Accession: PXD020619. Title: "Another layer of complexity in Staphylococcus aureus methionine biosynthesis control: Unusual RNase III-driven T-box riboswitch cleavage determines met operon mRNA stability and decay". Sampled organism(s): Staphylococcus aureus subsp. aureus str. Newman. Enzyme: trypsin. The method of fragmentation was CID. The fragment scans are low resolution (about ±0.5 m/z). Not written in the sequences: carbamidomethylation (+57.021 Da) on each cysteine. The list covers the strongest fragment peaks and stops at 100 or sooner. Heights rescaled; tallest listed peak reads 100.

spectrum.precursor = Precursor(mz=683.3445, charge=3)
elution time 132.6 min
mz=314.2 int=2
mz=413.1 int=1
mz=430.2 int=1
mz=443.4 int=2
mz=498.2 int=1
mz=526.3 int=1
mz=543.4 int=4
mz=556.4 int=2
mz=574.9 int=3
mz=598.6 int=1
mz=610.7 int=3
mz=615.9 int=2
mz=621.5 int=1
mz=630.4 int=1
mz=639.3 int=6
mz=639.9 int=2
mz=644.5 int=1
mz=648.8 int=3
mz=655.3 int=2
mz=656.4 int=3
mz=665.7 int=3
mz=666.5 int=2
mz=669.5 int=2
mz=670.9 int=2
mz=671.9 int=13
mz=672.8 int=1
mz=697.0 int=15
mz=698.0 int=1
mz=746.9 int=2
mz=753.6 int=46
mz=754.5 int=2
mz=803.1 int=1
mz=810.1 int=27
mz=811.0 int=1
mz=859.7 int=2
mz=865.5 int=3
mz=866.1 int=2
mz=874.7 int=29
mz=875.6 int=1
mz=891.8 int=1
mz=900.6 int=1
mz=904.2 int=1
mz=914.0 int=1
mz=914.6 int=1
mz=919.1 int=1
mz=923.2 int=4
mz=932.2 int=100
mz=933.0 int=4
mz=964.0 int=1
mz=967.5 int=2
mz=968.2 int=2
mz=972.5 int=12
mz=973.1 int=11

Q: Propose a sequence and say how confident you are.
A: NADELLDEDVEK[Label:13C(6)15N(2)]LIEER[Label:13C(6)15N(4)]
Confidence in the match: firm

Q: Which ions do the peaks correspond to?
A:
mz,ion
314.2,y2
556.4,y4
669.5,y5
574.9,y9²⁺
697.0,y11²⁺
753.6,y12²⁺
810.1,y13²⁺
874.7,y14²⁺
932.2,y15²⁺
967.5,y16²⁺
543.4,b5
656.4,b6
865.5,y14-H2O²⁺
923.2,y15-H2O²⁺

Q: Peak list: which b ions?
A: b5 and b6.

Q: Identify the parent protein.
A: Cysteine--tRNA ligase (cysS, A6QEI2), residues 412 to 428.